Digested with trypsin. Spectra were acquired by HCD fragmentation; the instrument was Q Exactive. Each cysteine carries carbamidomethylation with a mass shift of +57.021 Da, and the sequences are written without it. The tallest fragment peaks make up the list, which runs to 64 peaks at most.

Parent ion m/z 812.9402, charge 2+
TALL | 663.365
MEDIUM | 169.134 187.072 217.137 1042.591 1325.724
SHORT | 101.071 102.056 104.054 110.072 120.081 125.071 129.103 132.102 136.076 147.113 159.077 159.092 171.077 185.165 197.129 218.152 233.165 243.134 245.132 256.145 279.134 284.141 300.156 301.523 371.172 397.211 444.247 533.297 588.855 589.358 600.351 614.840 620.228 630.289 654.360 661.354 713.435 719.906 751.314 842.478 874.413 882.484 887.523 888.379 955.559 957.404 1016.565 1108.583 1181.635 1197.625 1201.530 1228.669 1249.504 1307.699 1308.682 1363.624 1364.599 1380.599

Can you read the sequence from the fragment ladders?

At charge 2+, a precursor m/z of 812.9402 gives a neutral mass of 1623.866 Da.

Series: y; read from: C-terminus; start: water plus a proton (19.018):
y1 147.113: +128.095 = K
y2 218.152: +71.039 = A
y4 444.247: +226.095 = a mass that would fit E + P
y5 600.351: +156.104 = R
y6 713.435: +113.084 = L/I
y7 842.478: +129.043 = E
y8 955.559: +113.081 = L/I
y9 1042.591: +87.032 = S
y10 1228.669: +186.078 = W
y11 1325.724: +97.055 = P
Interval from the last y ion to the full peptide (MH+): 299.15 = a mass that would fit L/I + W

b ladder (N-terminus first), start = proton (1.007):
b? 187.072: +186.065 = a mass that would fit W, or A + D, or E + G
b? 300.156: +113.084 = L/I
b? 397.211: +97.055 = P
b? 1181.635: +784.424 = residues left unassigned

Result: <186.065>LPWSLELR<226.095>AK, incomplete where a mass is shown. Mass does not tell L from I, so L stands for either.

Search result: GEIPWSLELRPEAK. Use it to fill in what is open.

The gap of 186.065 is GE, calculated 186.064.
The gap of 226.095 is PE, calculated 226.095.
Peptide mass: 1623.862 Da (calculated).

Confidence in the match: firm
Explained peaks: 102.06 [imm(E)] | 129.10 [y1-H2O] | 147.11 [y1] | 159.08 [a2] | 159.09 [imm(W)] | 187.07 [b2] | 218.15 [y2] | 243.13 [EI internal] | 256.15 [PW-CO internal] | 284.14 [PW internal] | 300.16 [b3] | 371.17 [PWS internal] | 397.21 [b4] | 444.25 [y4] | 600.35 [y5] | 614.84 [y10 2+] | 654.36 [y11-H2O 2+] | 663.37 [y11 2+] | 713.44 [y6] | 719.91 [y12 2+] | 842.48 [y7] | 955.56 [y8] | 1042.59 [y9] | 1181.64 [b10] | 1228.67 [y10] | 1325.72 [y11]